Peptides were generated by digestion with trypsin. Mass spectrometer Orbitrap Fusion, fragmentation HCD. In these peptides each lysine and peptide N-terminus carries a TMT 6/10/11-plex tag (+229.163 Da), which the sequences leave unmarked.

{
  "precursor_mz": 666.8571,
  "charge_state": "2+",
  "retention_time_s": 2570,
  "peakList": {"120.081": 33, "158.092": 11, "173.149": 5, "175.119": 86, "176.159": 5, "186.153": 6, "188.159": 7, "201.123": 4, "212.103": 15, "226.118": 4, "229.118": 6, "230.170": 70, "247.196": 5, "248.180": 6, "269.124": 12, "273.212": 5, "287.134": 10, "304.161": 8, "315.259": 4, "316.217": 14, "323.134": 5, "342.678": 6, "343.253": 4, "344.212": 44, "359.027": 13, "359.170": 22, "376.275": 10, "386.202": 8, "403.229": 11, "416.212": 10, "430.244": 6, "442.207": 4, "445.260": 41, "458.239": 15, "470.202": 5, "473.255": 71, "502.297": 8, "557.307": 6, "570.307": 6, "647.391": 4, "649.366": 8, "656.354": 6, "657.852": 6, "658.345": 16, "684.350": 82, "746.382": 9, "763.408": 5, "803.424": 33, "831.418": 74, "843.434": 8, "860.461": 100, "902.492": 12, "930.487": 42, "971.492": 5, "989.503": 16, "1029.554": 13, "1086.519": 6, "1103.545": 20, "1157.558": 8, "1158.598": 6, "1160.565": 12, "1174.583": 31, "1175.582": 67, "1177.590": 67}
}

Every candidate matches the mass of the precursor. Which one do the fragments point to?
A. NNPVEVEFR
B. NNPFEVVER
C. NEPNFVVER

C (NEPNFVVER).

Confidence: 0.99
Peak assignments:
mz,ion
120.081,Imm-F
158.092,y1-NH3
175.119,y1
201.123,internal VE-CO
212.103,internal PN
229.118,internal VE
230.170,tag ion
287.134,y2-NH3
304.161,y2
316.217,a1
344.212,b1
359.170,internal PNF
386.202,y3-NH3
403.229,y3
445.260,a2
458.239,internal PNFV
473.255,b2
502.297,y4
557.307,internal PNFVV
570.307,b3
649.366,y5
656.354,a4
657.852,precursor-H2O(2+)
658.345,precursor-NH3(2+)
684.350,b4
746.382,y6-NH3
763.408,y6
803.424,a5
831.418,b5
843.434,y7-NH3
860.461,y7
902.492,a6
930.487,b6
971.492,y8-H2O
989.503,y8
1029.554,b7
1158.598,b8